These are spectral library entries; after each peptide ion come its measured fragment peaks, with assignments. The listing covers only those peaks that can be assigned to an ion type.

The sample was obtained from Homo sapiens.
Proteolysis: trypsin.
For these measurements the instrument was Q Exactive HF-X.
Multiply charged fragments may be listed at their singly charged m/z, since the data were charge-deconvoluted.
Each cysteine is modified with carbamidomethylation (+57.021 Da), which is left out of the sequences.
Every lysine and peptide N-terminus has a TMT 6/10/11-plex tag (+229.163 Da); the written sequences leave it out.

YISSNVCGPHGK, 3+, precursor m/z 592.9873
110.071 25 imm. H
133.043 18 imm. C(cam)
136.076 8 imm. Y
202.083 5 SN internal
207.124 12 PH-CO internal
230.170 90 intact tag
235.119 12 PH internal
292.141 4 GPH internal
365.239 7 a1
376.276 48 y1
393.234 27 b1
433.298 100 y2
506.318 26 b2
570.357 80 y3
649.399 7 y4-H2O
662.372 11 b4-H2O
667.410 33 y4
680.383 26 b4
724.432 45 y5
766.431 14 a5
776.414 11 b5-H2O
794.426 76 b5
865.499 9 a6
867.435 9 y6-NH3
884.463 37 y6
893.495 23 b6
983.530 7 y7
1025.533 5 a7
1053.526 10 b7
1110.548 13 b8
1271.635 9 y10
1316.664 6 a10
1344.660 5 b10
Confidence: firm

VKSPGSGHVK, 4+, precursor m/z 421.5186
110.071 100 imm. H
230.170 40 intact tag
358.265 13 y1-H2O
376.276 41 y1
475.344 21 y2
536.333 25 b7²⁺
612.403 5 y3
927.603 7 b5
986.639 12 a6
1014.634 17 b6
Confidence: firm

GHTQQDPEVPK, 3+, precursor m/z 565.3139
101.071 8 imm. Q
110.071 5 imm. H
185.092 1 DP-CO internal
199.108 7 PE-CO internal
212.629 3 b2²⁺
213.087 2 DP internal
227.102 22 PE internal
230.113 3 TQ internal
230.170 16 intact tag
237.168 7 y2²⁺
244.093 2 QD internal
287.191 5 b1
324.119 2 DPE-H2O internal
326.171 4 PEV internal
342.129 4 DPE internal
376.275 19 y1
396.255 7 a2
424.250 20 b2
439.719 4 b6-H2O²⁺
448.725 16 b6²⁺
473.328 100 y2
497.303 3 a3
507.287 13 b3-H2O
525.298 14 b3
572.397 10 y3
625.362 7 a4
635.346 13 b4-H2O
653.357 22 b4
683.429 2 y4-H2O
701.440 4 y4
753.420 3 a5
763.404 2 b5-H2O
781.415 11 b5
798.492 15 y5
879.414 15 b6-NH3
896.442 16 b6
1094.542 2 a8
1104.523 1 b8-H2O
1122.536 4 b8
Confidence: firm

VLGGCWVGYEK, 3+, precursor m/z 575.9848
133.043 7 imm. C(cam)
136.076 36 imm. Y
159.092 100 imm. W
230.170 91 intact tag
301.243 9 a1
329.239 22 b1
376.275 79 y1
442.323 11 b2
487.308 10 y2-H2O
499.344 11 b3
505.318 41 y2
556.366 25 b4
668.382 15 y3
688.401 38 a5
716.396 77 b5
725.403 92 y4
824.472 7 y5
874.480 23 a6
902.475 7 b6
Confidence: firm

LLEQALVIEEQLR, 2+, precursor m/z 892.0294
101.071 4 imm. Q
102.055 4 imm. E
158.092 8 y1-NH3
175.119 37 y1
230.170 100 intact tag
243.134 6 LE internal
258.108 4 EQ internal
259.093 4 EE internal
271.176 7 y2-NH3
288.203 4 y2
315.259 28 a1
343.254 56 b1
416.262 18 y3
428.344 5 a2
456.338 25 b2
545.304 22 y4
557.386 7 a3
585.381 26 b3
674.347 5 y5
685.445 4 a4
713.440 21 b4
784.477 42 b5
886.504 5 y7
887.503 5 y7 13C
897.561 38 b6
996.630 9 b7
999.587 10 y8
1070.621 17 y9
1109.716 8 b8
1181.659 4 y10-NH3
1198.681 21 y10
1238.760 5 b9
Confidence: firm